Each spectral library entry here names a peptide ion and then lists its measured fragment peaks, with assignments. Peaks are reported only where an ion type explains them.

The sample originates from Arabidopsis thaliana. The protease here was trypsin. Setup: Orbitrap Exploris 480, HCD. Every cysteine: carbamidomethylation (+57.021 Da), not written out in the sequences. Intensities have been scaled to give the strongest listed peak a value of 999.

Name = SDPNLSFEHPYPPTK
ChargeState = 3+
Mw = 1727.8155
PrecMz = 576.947
120.082   272 "immonium F"
129.103   240 "y1-H2O"
130.087   208 "y1-NH3"
136.076   420 "immonium Y"
147.114   341 "y1"
175.072   505 "a2"
203.068   335 "b2"
325.189   130 "internal-PNL"
345.218   136 "y3"
351.697   202 "y6++"
420.222   164 "y7++"
424.258   118 "y4-H2O"
442.269   999 "y4"
509.597   526 "y13+++"
601.803   337 "y10++"
602.300   438 "y10++ iso1"
658.333   247 "y11++"
688.337   188 "internal-PNLSFE"
702.391   516 "y6"
706.852   166 "y12-NH3++"
715.365   342 "y12++"
761.350   159 "b7"
763.886   165 "y13++"
1202.600   293 "y10"
Assignment confidence: 99%